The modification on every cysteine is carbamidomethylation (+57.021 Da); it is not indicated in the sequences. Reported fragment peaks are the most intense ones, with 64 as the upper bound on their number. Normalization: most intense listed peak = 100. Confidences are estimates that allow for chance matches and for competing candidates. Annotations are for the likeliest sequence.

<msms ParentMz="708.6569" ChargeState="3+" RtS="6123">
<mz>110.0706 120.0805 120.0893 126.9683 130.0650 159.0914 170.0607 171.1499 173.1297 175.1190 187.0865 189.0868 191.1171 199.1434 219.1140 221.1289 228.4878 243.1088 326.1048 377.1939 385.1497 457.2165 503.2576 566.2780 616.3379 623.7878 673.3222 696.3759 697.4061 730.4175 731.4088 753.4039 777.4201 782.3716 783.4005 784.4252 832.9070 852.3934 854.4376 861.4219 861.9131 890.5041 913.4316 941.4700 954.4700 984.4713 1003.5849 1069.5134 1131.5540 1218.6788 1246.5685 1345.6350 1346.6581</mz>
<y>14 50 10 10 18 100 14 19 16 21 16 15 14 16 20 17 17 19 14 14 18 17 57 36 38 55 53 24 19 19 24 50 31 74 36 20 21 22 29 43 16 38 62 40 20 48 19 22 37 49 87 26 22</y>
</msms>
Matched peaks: 175.12: y1, 503.26: y4, 616.34: y5, 753.40: y6, 913.43: y7, 457.22: y7++, 984.47: y8, 1131.55: y9, 566.28: y9++, 1246.57: y10, 623.79: y10++, 1345.64: y11, 673.32: y11++, 782.37: y13++, 832.91: y14++, 861.42: y15++, 852.39: y15-H2O++, 385.15: b3-H2O, 189.09: a2, 191.12: internal FA-CO, 219.11: internal FA, 110.07: H immonium, 120.08: F immonium, 159.09: W immonium
Call: ESWGTFAVDFACHIAQER (confident, 99%)
Share of listed intensity explained: 61%; Cleavages seen: 12 of 17; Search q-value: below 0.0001; Protein: Uncharacterized protein (TGME49_254300, S8FDG7); Residues: 1561-1578; Species: Toxoplasma gondii; Measured neutral mass: 2122.949 Da
Further peaks fit a co-eluting peptide: VVSQLLTLMDGLK [z=2] - 199.14: b2, 777.42: y7, 890.50: y8, 1003.58: y9, 1218.68: y11

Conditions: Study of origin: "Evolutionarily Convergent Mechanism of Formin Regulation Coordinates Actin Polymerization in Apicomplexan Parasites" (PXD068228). The material is from Toxoplasma gondii ME49. Digestion enzyme: trypsin. Measured on Orbitrap Eclipse.